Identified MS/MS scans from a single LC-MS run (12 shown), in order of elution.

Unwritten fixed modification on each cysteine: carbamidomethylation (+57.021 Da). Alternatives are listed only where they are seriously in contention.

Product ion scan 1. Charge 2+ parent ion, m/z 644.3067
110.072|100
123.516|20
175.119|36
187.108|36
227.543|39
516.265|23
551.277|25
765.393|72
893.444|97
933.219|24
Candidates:
1. ADAHQGEYVAAR (prob. 90%)
Fragment assignments: 110.072: imm(H); 175.119: y(1); 551.277: y(10)++; 765.393: y(7); 893.444: y(8)

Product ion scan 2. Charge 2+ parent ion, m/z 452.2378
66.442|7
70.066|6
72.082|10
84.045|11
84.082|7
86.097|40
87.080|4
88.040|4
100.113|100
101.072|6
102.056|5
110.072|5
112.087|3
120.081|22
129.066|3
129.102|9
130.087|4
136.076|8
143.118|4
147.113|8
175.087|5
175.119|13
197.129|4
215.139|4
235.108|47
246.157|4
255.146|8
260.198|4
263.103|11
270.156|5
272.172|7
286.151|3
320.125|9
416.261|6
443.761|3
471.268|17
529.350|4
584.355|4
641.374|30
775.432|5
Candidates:
1. DFGLAQPR (prob. 99%)
Fragment assignments: 70.066: imm(P); 84.045: imm(Q-NH3); 86.097: imm(L/I); 88.040: a(1); 101.072: imm(Q); 112.087: imm(R-NH3); 120.081: imm(F); 175.119: y(1); 235.108: a(2); 255.146: y(2)-NH3; 263.103: b(2); 272.172: y(2); 320.125: b(3); 471.268: y(4); 584.355: y(5); 641.374: y(6)

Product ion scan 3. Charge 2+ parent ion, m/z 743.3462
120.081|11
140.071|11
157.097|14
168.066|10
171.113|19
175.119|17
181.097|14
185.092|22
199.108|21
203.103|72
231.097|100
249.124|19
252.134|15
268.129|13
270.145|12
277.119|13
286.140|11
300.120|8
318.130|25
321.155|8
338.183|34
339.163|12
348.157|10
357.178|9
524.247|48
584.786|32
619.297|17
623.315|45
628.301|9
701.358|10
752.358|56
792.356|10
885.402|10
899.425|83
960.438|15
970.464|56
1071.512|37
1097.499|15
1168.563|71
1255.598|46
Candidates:
1. TESPTAFEVGEYR (prob. 99%)
Fragment assignments: 120.081: imm(F); 157.097: int. VG; 171.113: int. PT-CO; 175.119: y(1); 181.097: int. PT-H2O; 185.092: int. SP; 199.108: int. PT; 203.103: a(2); 231.097: b(2); 249.124: int. FE-CO; 252.134: int. PTA-H2O; 268.129: int. SPT-H2O; 270.145: int. PTA; 277.119: int. FE; 286.140: int. SPT; 300.120: b(3)-H2O; 318.130: b(3); 321.155: y(2)-NH3; 338.183: y(2); 348.157: int. AFE; 357.178: int. SPTA; 524.247: y(4); 584.786: y(10)++; 619.297: y(11)-H2O++; 623.315: y(5); 628.301: y(11)++; 752.358: y(6); 899.425: y(7); 970.464: y(8); 1071.512: y(9); 1168.563: y(10); 1255.598: y(11)

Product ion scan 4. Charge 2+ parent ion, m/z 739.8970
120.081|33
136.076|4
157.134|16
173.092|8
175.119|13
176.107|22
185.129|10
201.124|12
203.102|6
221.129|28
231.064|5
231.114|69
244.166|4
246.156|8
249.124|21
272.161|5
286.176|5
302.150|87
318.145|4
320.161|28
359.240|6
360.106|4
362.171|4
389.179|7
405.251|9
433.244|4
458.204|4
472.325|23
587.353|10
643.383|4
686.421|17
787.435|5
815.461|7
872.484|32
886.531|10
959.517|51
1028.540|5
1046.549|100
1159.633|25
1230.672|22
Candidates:
1. FTALSSGEVDLLAR (prob. 99%)
Fragment assignments: 120.081: imm(F); 157.134: int. AL-CO; 173.092: int. TA; 175.119: y(1); 185.129: int. AL; 201.124: int. LS; 221.129: a(2); 231.114: b(2)-H2O; 246.156: y(2); 249.124: b(2); 272.161: int. ALS; 286.176: int. TAL; 302.150: b(3)-H2O; 320.161: b(3); 359.240: y(3); 405.251: a(4); 433.244: b(4); 472.325: y(4); 587.353: y(5); 686.421: y(6); 815.461: y(7); 872.484: y(8); 959.517: y(9); 1028.540: y(10)-H2O; 1046.549: y(10); 1159.633: y(11); 1230.672: y(12)

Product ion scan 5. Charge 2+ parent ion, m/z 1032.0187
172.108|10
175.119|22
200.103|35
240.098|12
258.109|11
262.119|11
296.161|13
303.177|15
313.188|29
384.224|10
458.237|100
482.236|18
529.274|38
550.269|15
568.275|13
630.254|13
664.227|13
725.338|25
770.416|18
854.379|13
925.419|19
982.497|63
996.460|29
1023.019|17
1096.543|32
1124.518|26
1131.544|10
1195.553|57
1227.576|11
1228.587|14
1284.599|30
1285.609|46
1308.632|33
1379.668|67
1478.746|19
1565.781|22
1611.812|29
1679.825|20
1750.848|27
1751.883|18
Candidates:
1. QAIANSVALAQAAEGWGYSR (prob. 99%)
Fragment assignments: 172.108: a(2); 175.119: y(1); 200.103: b(2); 240.098: int. AEG-H2O; 258.109: int. AEG; 296.161: b(3)-NH3; 313.188: b(3); 384.224: b(4); 482.236: y(4); 568.275: b(6)-NH3; 725.338: y(6); 854.379: y(7); 925.419: y(8); 996.460: y(9); 1023.019: precursor-H2O++; 1124.518: y(10); 1195.553: y(11); 1308.632: y(12); 1379.668: y(13); 1478.746: y(14); 1565.781: y(15); 1679.825: y(16); 1750.848: y(17)

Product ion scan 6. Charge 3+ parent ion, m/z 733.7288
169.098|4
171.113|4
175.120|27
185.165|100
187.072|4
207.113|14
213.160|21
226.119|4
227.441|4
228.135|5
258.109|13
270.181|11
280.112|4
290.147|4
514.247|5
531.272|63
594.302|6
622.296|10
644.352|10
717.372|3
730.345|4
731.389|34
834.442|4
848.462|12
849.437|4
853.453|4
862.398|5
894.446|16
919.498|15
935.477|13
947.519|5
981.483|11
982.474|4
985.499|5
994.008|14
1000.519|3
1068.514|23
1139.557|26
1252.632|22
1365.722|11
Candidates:
1. LVGALNEHLLASSYSLPQMR (prob. 90%)
Fragment assignments: 175.120: y(1); 185.165: a(2); 213.160: b(2); 226.119: int. PQ; 228.135: int. LN; 270.181: b(3); 514.247: y(4)-NH3; 531.272: y(4); 644.352: y(5); 731.389: y(6); 834.442: b(8); 894.446: y(7); 981.483: y(8); 985.499: y(18)-NH3++; 994.008: y(18)++; 1068.514: y(9); 1139.557: y(10); 1252.632: y(11); 1365.722: y(12)

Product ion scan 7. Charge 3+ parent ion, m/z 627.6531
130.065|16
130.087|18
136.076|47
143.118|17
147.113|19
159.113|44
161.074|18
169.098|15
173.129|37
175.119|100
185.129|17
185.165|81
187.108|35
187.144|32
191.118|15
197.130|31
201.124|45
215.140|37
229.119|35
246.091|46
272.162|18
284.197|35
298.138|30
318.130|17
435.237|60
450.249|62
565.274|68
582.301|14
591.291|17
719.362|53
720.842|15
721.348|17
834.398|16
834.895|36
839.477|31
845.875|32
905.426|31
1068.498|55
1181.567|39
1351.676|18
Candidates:
1. VSETLGLLYADHFPYR (prob. 90%)
Fragment assignments: 136.076: imm(Y); 159.113: a(2); 169.098: b(2)-H2O; 175.119: y(1); 187.108: b(2); 187.144: int. TL-CO; 197.130: int. TL-H2O; 215.140: int. TL; 272.162: int. TLG; 284.197: int. LGL; 298.138: b(3)-H2O; 318.130: int. SET; 435.237: y(3); 565.274: y(4)-NH3; 582.301: y(4); 591.291: y(9)++; 719.362: y(5); 834.398: y(6); 905.426: y(7); 1068.498: y(8); 1181.567: y(9); 1351.676: y(11)

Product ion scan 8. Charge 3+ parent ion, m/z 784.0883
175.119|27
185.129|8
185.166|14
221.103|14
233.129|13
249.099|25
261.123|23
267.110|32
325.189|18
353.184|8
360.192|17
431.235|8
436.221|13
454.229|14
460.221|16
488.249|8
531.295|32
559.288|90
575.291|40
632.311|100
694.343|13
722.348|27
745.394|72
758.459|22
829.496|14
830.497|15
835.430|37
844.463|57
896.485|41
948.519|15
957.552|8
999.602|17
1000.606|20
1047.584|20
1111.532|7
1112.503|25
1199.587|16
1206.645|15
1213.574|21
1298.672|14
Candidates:
1. AGAPYVPPGEGGLNLLVIGGSQGAR (prob. 90%)
Fragment assignments: 175.119: y(1); 233.129: int. PY-CO; 261.123: int. PY; 360.192: int. PYV; 431.235: y(4); 460.221: b(5); 531.295: a(6); 559.288: b(6); 575.291: y(6); 632.311: y(7); 745.394: y(8); 844.463: y(9); 896.485: y(19)++; 957.552: y(10)

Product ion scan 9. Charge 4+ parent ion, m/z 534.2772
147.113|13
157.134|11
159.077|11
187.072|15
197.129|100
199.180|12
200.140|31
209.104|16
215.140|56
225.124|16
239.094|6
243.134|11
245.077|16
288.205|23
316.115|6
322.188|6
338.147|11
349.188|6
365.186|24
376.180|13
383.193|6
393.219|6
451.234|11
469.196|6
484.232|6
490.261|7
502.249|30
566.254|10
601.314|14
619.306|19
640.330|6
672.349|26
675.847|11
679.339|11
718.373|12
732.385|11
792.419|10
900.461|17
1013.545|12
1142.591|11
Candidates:
1. EIEDALLAHEIDIAVHSMK (prob. 99%)
Fragment assignments: 147.113: y(1); 159.077: int. DA-CO; 187.072: int. DA; 209.104: int. AH; 215.140: a(2); 225.124: b(2)-H2O; 243.134: b(2); 245.077: int. ED; 316.115: int. EDA; 322.188: int. LAH; 338.147: int. AHE; 365.186: y(3); 393.219: y(7)++; 451.234: int. LAHE; 469.196: b(4)-H2O; 484.232: y(4)-H2O; 502.249: y(4); 601.314: y(5); 640.330: y(11)++; 672.349: y(6); 675.847: y(12)++; 732.385: y(13)++; 900.461: y(8); 1013.545: y(9); 1142.591: y(10)

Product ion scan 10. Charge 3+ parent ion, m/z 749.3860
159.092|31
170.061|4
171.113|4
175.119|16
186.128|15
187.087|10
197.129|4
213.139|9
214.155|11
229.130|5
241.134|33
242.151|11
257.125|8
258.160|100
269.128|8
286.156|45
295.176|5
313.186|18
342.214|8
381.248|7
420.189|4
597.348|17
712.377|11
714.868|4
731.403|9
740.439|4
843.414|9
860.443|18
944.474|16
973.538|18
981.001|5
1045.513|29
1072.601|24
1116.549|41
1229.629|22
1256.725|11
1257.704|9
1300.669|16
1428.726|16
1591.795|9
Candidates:
1. WVLGAGAYGAALATTMDHTLAR (prob. 99%)
Fragment assignments: 159.092: imm(W); 171.113: int. LG; 175.119: y(1); 229.130: y(2)-NH3; 242.151: int. LGA; 257.125: int. GAGA; 258.160: a(2); 286.156: b(2); 313.186: int. GAAL; 342.214: y(3)-NH3; 597.348: y(5); 712.377: y(6); 714.868: y(14)++; 843.414: y(7); 981.001: y(20)++; 1045.513: y(9); 1116.549: y(10); 1229.629: y(11); 1300.669: y(12); 1428.726: y(14); 1591.795: y(15)

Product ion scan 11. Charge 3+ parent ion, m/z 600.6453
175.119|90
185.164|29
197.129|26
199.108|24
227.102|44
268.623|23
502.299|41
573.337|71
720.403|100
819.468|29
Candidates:
1. GPSLEEAAPEVFADLVR (prob. 90%)
Fragment assignments: 175.119: y(1); 199.108: int. PE-CO; 227.102: int. PE; 502.299: y(4); 573.337: y(5); 720.403: y(6); 819.468: y(7)

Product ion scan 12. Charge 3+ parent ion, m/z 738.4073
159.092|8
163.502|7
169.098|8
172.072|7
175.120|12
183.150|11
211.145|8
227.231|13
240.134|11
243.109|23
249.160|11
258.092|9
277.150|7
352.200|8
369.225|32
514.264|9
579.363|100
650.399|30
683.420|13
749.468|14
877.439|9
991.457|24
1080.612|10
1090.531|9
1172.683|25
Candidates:
1. GNALSALWDLPSPAAVAPLPPR (prob. 90%)
Fragment assignments: 159.092: imm(W); 169.098: int. PA; 172.072: b(2); 175.120: y(1); 183.150: int. LP-CO; 211.145: int. LP; 240.134: int. PAA; 243.109: b(3); 352.200: y(3)-NH3; 369.225: y(3); 514.264: b(6); 579.363: y(5); 650.399: y(6); 749.468: y(7); 1172.683: y(12)

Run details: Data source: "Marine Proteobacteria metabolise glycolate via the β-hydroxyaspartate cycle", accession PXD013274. The sample derives from Paracoccus denitrificans PD1222. The sample: strain: PD1222; material: cells; time: mid-exponential phase; extract: SDS lysate, tryptic peptides (SP3). The protease used was trypsin. Instrument of acquisition: Q Exactive.